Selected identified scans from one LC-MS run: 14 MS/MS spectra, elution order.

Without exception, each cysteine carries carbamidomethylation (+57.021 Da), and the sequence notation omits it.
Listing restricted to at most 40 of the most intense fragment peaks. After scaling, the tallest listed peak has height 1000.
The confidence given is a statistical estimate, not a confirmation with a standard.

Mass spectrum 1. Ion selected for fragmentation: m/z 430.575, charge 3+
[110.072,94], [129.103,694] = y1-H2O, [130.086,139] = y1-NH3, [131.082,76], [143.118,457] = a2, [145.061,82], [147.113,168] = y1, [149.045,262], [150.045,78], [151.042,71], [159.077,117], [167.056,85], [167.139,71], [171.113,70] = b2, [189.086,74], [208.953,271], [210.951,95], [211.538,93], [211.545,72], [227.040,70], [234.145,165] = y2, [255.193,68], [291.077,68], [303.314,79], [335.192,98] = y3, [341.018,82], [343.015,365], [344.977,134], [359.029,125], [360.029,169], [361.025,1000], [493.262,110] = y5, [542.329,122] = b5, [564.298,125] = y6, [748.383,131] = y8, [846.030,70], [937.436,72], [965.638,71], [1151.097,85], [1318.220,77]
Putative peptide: AVKKDPSASATSK
Reliability: near certain
Explained intensity: 36%; Residues whose order the peaks leave open: A1-V2, K3-D5, P6-S7, S9-A10

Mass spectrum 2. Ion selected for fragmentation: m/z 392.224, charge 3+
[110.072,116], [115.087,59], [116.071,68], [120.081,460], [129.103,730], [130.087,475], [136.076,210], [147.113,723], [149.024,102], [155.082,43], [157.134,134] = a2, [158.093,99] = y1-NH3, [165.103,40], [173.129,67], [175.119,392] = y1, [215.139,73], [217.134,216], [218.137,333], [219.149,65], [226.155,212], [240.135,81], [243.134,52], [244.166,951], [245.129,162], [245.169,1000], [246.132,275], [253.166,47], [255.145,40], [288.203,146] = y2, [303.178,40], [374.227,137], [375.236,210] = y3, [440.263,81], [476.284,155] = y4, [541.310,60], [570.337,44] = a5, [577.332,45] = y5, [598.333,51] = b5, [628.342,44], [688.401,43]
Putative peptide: ALREQTTSLR
Reliability: very likely
Explained intensity: 15%; Residues whose order the peaks leave open: A1-Q5

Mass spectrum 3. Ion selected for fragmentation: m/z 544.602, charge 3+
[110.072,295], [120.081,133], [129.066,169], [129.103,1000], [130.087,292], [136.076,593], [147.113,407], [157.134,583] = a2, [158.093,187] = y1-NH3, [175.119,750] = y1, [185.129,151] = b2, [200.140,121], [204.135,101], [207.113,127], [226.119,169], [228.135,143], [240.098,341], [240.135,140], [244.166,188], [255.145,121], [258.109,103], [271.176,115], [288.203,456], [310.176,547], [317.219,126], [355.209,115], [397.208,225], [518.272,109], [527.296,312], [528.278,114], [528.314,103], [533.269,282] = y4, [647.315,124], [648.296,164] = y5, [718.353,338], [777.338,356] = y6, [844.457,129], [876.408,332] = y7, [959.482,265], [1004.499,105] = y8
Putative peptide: AIEQADKVEDTQER
Reliability: near certain
Explained intensity: 28%; Residues whose order the peaks leave open: A1-I2, E3-D6, T11-E13

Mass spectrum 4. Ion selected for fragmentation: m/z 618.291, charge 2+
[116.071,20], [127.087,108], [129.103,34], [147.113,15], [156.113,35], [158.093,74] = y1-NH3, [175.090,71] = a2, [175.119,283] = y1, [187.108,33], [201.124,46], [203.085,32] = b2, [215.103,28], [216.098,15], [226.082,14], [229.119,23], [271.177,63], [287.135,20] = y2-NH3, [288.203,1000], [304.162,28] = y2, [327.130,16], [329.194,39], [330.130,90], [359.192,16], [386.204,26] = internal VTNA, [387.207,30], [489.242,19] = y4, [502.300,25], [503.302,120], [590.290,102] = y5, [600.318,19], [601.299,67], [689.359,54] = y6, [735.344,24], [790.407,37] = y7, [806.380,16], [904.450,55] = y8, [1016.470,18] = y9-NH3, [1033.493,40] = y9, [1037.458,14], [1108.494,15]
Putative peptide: AMENTVTNAER
Reliability: near certain
Explained intensity: 31%; Residues whose order the peaks leave open: A1-M2, N8-A9

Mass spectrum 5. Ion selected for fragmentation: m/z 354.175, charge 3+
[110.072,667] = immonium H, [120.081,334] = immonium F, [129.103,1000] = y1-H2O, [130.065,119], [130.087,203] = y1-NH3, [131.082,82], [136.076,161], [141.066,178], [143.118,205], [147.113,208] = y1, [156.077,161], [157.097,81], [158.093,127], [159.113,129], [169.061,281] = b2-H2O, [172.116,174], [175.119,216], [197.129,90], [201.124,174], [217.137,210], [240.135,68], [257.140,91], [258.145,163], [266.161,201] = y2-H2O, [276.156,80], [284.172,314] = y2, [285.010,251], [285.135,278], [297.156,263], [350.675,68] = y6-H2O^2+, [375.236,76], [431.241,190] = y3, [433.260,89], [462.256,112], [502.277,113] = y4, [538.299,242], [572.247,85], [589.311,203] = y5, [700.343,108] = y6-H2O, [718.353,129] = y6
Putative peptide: EGGVESAFHK
Reliability: near certain
Explained intensity: 51%; Residues whose order the peaks leave open: E1-V4

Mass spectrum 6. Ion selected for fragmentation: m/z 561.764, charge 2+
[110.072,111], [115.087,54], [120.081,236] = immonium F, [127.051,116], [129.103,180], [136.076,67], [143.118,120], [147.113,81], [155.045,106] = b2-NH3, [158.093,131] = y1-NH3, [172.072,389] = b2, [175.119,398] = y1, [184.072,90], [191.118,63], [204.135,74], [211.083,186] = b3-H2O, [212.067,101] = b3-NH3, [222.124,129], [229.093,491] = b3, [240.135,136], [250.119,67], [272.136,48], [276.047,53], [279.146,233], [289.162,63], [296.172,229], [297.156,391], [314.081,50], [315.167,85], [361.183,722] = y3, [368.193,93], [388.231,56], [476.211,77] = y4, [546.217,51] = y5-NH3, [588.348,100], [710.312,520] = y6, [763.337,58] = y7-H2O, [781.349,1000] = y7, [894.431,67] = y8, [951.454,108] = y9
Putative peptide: GNGIAFSDGER
Reliability: near certain
Explained intensity: 63%; Residues whose order the peaks leave open: G1-N2, F6-S7, G9-E10

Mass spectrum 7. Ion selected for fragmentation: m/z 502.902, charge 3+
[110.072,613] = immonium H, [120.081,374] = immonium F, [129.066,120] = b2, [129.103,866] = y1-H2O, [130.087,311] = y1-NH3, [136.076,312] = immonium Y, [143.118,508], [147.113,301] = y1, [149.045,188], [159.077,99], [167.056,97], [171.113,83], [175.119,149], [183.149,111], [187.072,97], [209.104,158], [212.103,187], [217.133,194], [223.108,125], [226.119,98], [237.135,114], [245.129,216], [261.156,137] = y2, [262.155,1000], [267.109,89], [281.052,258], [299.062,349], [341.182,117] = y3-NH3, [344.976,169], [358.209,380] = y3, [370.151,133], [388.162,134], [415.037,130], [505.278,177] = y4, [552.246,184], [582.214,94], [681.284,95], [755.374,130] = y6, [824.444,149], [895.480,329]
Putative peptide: AGEEEHVYSFPNK
Reliability: near certain
Explained intensity: 41%; Residues whose order the peaks leave open: A1-G2, E3-V7, Y8-S9

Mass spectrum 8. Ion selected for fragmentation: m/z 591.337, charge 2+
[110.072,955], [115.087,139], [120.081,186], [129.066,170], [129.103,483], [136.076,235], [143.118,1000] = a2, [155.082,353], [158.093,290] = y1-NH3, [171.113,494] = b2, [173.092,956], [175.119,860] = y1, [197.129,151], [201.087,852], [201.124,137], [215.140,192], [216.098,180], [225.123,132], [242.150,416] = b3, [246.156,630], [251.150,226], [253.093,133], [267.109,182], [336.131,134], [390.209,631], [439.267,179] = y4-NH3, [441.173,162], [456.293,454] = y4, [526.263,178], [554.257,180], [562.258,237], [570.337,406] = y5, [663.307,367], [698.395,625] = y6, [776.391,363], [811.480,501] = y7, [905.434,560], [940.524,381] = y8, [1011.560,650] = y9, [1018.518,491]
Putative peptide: AVAELQNPAIR
Reliability: near certain
Explained intensity: 39%; Residues whose order the peaks leave open: A1-V2, P8-I10

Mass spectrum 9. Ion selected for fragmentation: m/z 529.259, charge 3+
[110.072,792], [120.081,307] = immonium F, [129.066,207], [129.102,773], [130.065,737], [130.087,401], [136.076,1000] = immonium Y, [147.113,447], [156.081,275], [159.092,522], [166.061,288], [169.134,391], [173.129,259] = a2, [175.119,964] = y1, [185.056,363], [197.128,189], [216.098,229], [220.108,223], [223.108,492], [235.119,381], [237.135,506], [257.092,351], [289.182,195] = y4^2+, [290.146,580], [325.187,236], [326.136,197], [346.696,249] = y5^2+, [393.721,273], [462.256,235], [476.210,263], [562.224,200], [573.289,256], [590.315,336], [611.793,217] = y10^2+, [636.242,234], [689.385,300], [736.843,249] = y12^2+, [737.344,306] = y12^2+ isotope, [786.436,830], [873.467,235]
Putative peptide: ISYSQEADDRVFR
Reliability: very likely
Explained intensity: 24%; Residues whose order the peaks leave open: S2-Y3, S4-D8, R10-F12

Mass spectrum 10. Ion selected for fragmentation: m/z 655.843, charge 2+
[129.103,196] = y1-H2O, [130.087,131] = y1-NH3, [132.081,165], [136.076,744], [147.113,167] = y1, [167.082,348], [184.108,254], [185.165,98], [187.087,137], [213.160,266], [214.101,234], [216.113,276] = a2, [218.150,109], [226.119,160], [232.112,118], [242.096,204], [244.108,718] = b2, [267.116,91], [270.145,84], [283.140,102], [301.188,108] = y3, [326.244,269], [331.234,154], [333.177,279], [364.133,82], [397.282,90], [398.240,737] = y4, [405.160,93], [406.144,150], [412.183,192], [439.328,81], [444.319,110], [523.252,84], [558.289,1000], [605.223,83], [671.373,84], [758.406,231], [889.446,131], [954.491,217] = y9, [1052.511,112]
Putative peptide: GWIPTQETPPGK
Reliability: very likely
Explained intensity: 29%; Residues whose order the peaks leave open: G1-W2, P4-T8, P10-G11
Likely co-fragmented peptide: QMYMSLPQGEK (2+), giving y3 = 333.177, y5 = 558.289, y6 = 671.373, y7 = 758.406, y8 = 889.446, y9 = 1052.511

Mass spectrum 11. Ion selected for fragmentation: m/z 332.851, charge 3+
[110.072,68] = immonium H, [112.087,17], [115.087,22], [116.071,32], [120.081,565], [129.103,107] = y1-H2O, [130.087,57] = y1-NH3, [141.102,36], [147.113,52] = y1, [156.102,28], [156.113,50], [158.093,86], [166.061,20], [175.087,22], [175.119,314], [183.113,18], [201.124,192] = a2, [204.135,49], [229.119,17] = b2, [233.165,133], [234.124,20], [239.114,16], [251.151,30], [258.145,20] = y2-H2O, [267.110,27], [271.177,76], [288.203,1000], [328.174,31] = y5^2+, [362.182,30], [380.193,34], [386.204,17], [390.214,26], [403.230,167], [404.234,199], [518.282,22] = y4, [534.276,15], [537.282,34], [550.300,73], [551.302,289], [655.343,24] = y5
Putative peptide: DIIHELEK
Reliability: very likely
Explained intensity: 15%; Residues whose order the peaks leave open: D1-I2, E5-E7

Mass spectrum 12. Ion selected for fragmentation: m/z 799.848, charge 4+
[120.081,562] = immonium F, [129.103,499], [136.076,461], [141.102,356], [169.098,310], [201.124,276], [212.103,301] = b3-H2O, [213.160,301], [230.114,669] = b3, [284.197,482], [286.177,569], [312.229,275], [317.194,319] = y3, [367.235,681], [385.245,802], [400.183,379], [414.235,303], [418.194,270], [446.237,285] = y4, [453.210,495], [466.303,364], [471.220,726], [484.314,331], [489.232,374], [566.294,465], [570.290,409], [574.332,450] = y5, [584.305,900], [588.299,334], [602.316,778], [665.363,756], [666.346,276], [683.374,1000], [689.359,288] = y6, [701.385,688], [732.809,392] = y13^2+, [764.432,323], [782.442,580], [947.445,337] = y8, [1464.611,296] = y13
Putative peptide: GATPAEDDEDKDIDLFGSDEEEEDKEAAR
Reliability: very likely
Explained intensity: 21%; Residues whose order the peaks leave open: G1-T3, P4-F16, G17-E21, A27-R29

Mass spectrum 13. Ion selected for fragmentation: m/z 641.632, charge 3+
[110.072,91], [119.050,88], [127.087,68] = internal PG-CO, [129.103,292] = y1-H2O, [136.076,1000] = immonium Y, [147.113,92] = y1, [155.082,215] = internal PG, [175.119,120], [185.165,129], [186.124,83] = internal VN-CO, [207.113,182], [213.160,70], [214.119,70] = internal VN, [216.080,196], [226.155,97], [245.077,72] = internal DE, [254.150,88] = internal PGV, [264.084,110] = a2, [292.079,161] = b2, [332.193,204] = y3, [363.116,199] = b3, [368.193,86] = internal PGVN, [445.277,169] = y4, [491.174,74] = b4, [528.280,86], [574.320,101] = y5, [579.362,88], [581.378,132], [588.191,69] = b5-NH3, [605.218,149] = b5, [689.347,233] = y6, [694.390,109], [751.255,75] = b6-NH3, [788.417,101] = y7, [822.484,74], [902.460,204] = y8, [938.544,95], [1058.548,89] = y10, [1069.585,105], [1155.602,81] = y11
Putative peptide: CMAQNYPGVNVDELGQK
Reliability: near certain
Explained intensity: 71%; Residues whose order the peaks leave open: C1-M2, G8-V9, G15-Q16

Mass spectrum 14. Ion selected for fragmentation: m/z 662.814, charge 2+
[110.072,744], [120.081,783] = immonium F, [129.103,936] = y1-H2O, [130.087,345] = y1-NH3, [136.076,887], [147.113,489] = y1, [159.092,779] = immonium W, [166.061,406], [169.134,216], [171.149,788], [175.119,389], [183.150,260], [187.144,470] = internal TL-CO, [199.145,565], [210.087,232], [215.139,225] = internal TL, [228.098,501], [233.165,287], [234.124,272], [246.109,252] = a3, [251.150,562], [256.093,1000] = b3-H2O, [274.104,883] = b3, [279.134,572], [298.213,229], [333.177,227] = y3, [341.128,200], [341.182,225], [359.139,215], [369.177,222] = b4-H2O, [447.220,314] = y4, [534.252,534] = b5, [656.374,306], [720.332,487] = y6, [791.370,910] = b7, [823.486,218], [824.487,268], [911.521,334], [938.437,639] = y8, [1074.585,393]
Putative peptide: DGTLFAWSNGEK
Reliability: near certain
Explained intensity: 51%; Residues whose order the peaks leave open: D1-T3, G10-E11

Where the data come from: Sample origin: Mus musculus. Proteomic comparison of isolated lung alveolar type 2 cells from postnatal day 21 mice. Mice carry the surfactant protein C I73T knock-in mutation, with or without AT2-specific Emc3 deletion, and are compared with controls. The aim is to see how Emc3 loss changes the proteome altered by the mutation. Experimental condition: strain: C57BL/6J; material: isolated lung alveolar type 2 cells; genotype: Sftpc I73T knock-in (I73T/CreERT). The proteins had been digested by trypsin. Data were collected with HCD fragmentation on Q Exactive HF.